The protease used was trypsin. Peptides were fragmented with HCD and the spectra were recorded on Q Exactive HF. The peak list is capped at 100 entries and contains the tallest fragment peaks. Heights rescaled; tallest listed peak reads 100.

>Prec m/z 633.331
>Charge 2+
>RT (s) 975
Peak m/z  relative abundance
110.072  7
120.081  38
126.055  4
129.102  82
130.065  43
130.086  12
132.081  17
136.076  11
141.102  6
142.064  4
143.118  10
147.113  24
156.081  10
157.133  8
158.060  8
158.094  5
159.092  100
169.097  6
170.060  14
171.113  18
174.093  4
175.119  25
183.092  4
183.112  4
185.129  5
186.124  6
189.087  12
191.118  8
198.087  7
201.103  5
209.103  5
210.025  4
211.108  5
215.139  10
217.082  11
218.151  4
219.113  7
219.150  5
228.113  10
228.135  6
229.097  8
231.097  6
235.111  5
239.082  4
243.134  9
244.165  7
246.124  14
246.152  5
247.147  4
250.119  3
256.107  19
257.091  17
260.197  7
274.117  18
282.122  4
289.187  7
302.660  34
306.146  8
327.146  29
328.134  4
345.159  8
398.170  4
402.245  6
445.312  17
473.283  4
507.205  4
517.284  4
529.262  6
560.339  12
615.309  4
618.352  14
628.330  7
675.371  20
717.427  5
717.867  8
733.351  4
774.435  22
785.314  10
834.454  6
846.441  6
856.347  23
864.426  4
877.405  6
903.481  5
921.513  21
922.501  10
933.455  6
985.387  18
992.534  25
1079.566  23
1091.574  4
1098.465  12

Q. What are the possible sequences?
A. WSAFVDDGKIK
P(correct): 99%

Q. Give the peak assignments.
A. y1 (147.113), y2 (260.197), y4 (445.312), y5 (560.339), y6 (675.371), y7 (774.435), y8 (921.513), y9 (992.534), y10 (1079.566), b2 (274.117), b3 (345.159), y1-H2O (129.102), y1-NH3 (130.086), y8-H2O (903.481), b2-H2O (256.107), b3-H2O (327.146), a2 (246.124), internal SAF (306.146), immonium F (120.081), immonium W (159.092)